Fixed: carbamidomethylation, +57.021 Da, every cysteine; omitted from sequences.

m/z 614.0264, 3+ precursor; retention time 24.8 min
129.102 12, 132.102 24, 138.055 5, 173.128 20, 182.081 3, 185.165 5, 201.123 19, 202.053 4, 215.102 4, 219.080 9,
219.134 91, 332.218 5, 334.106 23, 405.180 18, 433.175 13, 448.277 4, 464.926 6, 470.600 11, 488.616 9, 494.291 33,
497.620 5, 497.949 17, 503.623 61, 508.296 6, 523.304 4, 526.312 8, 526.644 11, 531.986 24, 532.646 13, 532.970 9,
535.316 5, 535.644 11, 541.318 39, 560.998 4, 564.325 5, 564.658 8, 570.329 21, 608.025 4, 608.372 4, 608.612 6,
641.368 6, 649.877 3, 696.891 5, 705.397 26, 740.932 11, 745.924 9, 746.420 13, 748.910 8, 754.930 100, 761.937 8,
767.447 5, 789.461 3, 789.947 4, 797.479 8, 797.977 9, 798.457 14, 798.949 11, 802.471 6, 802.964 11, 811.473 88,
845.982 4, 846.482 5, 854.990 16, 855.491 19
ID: APRKGKEKKEEQVISL
Probability: 0.90
Other contenders: none
Bonds covered: 7 of 15; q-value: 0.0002; Protein match: Small ribosomal subunit protein uS11 (RPS14, P62263); Neutral mass: 1839.057 Da
Peak labels: 132.102: y1 | 201.123: y2-H2O | 219.134: y2 | 332.218: y3 | 448.277: b8^2 | 608.025: prec-H2O^3 | 641.368: b11^2 | 705.397: b12^2 | 745.924: b13-H2O^2 | 746.420: b13-NH3^2 | 754.930: b13^2 | 767.447: b7 | 802.471: b14-H2O^2 | 802.964: b14-NH3^2 | 811.473: b14^2 | 845.982: b15-H2O^2 | 846.482: b15-NH3^2 | 854.990: b15^2 | 855.491: b15^2 M+1

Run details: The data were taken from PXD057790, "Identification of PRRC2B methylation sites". Sample source (organism): Homo sapiens. Sample details: strain: HEK 293T; extract: chymotrypsin digest. The proteins were cleaved with chymotrypsin. Fragment spectra were generated by HCD and measured on Q Exactive.